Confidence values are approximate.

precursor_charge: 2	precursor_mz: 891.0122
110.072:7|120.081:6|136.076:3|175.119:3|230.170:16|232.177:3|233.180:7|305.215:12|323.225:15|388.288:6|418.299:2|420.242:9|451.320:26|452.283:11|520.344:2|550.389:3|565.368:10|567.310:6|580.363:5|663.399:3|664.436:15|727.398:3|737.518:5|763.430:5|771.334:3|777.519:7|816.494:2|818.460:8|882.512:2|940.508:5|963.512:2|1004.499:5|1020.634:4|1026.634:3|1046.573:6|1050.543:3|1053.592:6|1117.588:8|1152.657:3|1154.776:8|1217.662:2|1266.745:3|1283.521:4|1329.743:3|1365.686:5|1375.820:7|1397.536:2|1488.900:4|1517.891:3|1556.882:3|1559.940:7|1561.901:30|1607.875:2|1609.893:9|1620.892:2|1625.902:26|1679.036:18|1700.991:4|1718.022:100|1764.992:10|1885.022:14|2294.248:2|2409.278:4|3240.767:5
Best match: [TMTpro]-FLVLNYM[Oxidation]EK[TMTpro]
ID confidence: almost certain
Lower-ranked matches: -
PTMs: a TMTpro tag on the N-terminus, oxidation on M7 and a TMTpro tag on K9
Molecular formula: C71[13C]14H135N13[15N]4O21S
Monoisotopic mass: 1780.0090 Da
Error: +0.5 ppm
Share of listed intensity explained: 25%
Bonds covered: 7 of 8
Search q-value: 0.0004
Source protein: Prostaglandin reductase 2 (PTGR2, A0A9F5MRA1)
Taxon: Python bivittatus
Assignments: 120.081 [imm. F] | 136.076 [imm. Y] | 305.215 [intact tag] | 451.320 [y1] | 452.283 [b1] | 565.368 [b2] | 580.363 [y2] | 663.399 [y3-CH4SO] | 664.436 [b3] | 727.398 [y3] | 777.519 [b4] | 940.508 [y5-CH4SO] | 1004.499 [y5] | 1053.592 [y6-CH4SO] | 1117.588 [y6] | 1152.657 [y7-CH4SO] | 1329.743 [y8]

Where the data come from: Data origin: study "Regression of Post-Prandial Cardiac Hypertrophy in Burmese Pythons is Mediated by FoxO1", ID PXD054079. Organism(s): Python bivittatus. Recorded for this sample: material: heart ventricle tissue; mixed: pooled feeding timepoints (TMT multiplex). The peptides come from proteins digested with trypsin. The spectra were recorded on Q Exactive HF-X. Multiply charged fragments may be listed at their singly charged m/z, since the data were charge-deconvoluted.